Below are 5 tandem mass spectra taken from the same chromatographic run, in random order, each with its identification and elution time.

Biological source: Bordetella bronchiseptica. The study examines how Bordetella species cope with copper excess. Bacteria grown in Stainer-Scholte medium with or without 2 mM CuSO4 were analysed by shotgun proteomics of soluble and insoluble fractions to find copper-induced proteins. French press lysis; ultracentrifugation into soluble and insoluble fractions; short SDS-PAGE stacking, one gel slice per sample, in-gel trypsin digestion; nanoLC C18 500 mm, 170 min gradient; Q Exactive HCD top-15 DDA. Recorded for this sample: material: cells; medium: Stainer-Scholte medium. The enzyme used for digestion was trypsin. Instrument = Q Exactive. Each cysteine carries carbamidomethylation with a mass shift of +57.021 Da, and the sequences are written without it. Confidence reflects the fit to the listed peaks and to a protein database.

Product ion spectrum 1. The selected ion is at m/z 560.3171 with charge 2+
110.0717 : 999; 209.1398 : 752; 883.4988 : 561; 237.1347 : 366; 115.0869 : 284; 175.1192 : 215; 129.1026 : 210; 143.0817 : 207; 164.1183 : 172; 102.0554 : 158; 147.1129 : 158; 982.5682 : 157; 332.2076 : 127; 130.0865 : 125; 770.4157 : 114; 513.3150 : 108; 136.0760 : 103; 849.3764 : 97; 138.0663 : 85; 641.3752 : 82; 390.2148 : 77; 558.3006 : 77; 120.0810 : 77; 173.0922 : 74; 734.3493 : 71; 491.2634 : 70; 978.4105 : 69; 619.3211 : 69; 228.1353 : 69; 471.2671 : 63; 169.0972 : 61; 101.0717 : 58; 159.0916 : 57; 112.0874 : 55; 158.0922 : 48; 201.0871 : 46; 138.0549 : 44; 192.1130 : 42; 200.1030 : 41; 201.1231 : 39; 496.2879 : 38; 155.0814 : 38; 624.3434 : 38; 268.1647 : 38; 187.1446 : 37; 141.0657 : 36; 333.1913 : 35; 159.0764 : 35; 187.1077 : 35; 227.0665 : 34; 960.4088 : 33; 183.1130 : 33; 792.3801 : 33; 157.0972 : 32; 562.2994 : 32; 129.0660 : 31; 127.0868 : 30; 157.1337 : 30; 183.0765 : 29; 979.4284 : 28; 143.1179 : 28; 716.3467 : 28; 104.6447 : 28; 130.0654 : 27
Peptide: HVLEQPAVAR
Match confidence: very high
Competing matches: nothing close
Fragment assignments:
101.0717 → imm Q
102.0554 → imm E
110.0717 → imm H
112.0874 → imm R-NH3
158.0922 → y1-NH3
169.0972 → internal-PA
175.1192 → y1
209.1398 → a2
237.1347 → b2
268.1647 → internal-PAV
332.2076 → b3-H2O
496.2879 → y5-NH3
513.3150 → y5
624.3434 → y6-NH3
641.3752 → y6
770.4157 → y7
883.4988 → y8
982.5682 → y9
Probable co-eluting peptide: AAEDDGATGWK, charge 2, m/z 560.75; its peaks: b2 143.0817, y1 147.1129, y2 333.1913, y3 390.2148, y4 491.2634, y5 562.2994, y6 619.3211, y7 734.3493, y8 849.3764, y9 978.4105
Elution time: 55.2 minutes

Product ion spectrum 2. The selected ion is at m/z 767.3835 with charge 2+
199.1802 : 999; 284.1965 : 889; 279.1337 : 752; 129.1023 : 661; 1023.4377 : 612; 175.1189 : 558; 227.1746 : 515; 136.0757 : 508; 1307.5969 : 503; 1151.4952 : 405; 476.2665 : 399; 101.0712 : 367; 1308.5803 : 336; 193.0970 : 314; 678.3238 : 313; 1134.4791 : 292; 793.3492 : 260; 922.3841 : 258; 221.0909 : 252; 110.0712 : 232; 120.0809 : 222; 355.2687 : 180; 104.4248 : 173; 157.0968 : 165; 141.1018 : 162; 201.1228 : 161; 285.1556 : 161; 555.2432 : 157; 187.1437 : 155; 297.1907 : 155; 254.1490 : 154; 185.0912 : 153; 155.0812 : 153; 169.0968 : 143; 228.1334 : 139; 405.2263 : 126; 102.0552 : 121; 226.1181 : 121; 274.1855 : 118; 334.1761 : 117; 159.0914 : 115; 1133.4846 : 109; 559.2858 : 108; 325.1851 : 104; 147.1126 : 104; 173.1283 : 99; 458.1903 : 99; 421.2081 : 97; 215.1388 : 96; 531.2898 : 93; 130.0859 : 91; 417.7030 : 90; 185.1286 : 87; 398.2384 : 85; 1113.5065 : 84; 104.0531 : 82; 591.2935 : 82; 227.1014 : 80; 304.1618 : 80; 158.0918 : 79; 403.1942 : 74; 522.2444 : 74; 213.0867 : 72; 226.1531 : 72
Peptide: IIGVQTEDSDAMVR
Match confidence: very high
Competing matches: nothing close
Fragment assignments:
101.0712 → imm Q
102.0552 → imm E
104.0531 → imm M
129.1023 → internal-GV-CO
157.0968 → internal-GV
158.0918 → y1-NH3
175.1189 → y1
199.1802 → a2
227.1746 → b2
228.1334 → internal-VQ
274.1855 → y2
284.1965 → b3
285.1556 → internal-GVQ
398.2384 → internal-IGVQ
405.2263 → y3
476.2665 → y4
591.2935 → y5
678.3238 → y6
793.3492 → y7
922.3841 → y8
1023.4377 → y9
1133.4846 → y10-H2O
1134.4791 → y10-NH3
1151.4952 → y10
1307.5969 → y12
Elution time: 127.1 minutes

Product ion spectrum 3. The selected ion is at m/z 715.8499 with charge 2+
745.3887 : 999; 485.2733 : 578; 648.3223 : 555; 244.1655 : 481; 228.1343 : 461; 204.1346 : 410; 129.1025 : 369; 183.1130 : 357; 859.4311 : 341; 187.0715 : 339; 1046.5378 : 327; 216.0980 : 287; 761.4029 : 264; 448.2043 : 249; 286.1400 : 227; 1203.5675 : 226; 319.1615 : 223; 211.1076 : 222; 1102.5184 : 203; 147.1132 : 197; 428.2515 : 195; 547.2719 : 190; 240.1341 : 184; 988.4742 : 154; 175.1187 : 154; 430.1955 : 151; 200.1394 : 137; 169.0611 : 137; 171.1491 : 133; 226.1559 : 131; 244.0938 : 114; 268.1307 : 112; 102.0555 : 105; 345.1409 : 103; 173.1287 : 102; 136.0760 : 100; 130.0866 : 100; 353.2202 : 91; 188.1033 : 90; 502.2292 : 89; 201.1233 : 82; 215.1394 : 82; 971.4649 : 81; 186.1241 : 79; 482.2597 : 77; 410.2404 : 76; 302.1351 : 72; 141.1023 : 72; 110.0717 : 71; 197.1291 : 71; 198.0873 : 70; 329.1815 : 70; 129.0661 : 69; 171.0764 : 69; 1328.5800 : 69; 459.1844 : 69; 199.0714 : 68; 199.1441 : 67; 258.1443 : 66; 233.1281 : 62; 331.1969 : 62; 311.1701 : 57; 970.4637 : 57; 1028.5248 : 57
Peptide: LNTNENPYGPSPK
Match confidence: very high
Competing matches: nothing close
Fragment assignments:
102.0555 → imm E
129.1025 → y1-H2O
130.0866 → y1-NH3
136.0760 → imm Y
147.1132 → y1
188.1033 → internal-NT-CO
198.0873 → internal-NT-H2O
200.1394 → a2
211.1076 → b2-NH3
216.0980 → internal-NT
226.1559 → y2-H2O
228.1343 → b2
244.0938 → internal-NE
244.1655 → y2
311.1701 → b3-H2O
329.1815 → b3
331.1969 → y3
345.1409 → internal-TNE
410.2404 → y4-H2O
428.2515 → y4
459.1844 → internal-NTNE
485.2733 → y5
502.2292 → internal-PYGPS
745.3887 → y7
859.4311 → y8
970.4637 → y9-H2O
988.4742 → y9
1102.5184 → y10
1203.5675 → y11
Elution time: 75.2 minutes

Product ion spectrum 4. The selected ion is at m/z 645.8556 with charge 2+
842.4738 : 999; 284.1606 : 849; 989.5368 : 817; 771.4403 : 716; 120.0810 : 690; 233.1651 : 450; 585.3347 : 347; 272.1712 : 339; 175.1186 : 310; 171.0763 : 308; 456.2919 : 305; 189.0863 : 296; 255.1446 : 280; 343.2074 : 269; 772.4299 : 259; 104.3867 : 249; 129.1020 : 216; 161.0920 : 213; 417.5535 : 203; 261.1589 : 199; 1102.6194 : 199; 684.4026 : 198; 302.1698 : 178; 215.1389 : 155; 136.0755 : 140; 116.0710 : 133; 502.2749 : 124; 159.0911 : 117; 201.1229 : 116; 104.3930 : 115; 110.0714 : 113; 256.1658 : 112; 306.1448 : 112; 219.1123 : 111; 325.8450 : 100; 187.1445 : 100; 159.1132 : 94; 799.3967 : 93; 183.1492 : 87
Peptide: STLFASVELAPR
Match confidence: very high
Competing matches: nothing close
Fragment assignments:
120.0810 → imm F
161.0920 → a2
171.0763 → b2-H2O
175.1186 → y1
187.1445 → internal-TL-CO
189.0863 → b2
215.1389 → internal-TL
219.1123 → internal-FA
233.1651 → internal-LF-CO
255.1446 → y2-NH3
261.1589 → internal-LF
272.1712 → y2
284.1606 → b3-H2O
302.1698 → b3
306.1448 → internal-FAS
343.2074 → y3
456.2919 → y4
585.3347 → y5
684.4026 → y6
771.4403 → y7
842.4738 → y8
989.5368 → y9
1102.6194 → y10
Elution time: 177.4 minutes

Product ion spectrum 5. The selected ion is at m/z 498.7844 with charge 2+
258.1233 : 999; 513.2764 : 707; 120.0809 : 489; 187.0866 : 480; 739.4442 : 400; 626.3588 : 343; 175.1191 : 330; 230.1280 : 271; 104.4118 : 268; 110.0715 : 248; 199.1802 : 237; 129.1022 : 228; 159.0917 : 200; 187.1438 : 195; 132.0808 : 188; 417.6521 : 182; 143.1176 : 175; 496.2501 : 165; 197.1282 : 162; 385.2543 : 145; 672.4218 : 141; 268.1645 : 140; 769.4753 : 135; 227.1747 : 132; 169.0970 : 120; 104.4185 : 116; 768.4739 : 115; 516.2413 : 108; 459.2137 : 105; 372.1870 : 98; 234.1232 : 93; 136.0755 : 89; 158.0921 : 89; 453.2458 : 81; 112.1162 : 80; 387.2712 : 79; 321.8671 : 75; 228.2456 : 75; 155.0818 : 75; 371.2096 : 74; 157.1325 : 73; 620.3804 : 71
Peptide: AWILPPGSR
Match confidence: very high
Competing matches: nothing close
Fragment assignments:
155.0818 → internal-PG
158.0921 → y1-NH3
159.0917 → imm W
175.1191 → y1
199.1802 → internal-IL-CO
227.1747 → internal-IL
230.1280 → a2
258.1233 → b2
371.2096 → b3
496.2501 → y5-NH3
513.2764 → y5
626.3588 → y6
739.4442 → y7
Elution time: 135.5 minutes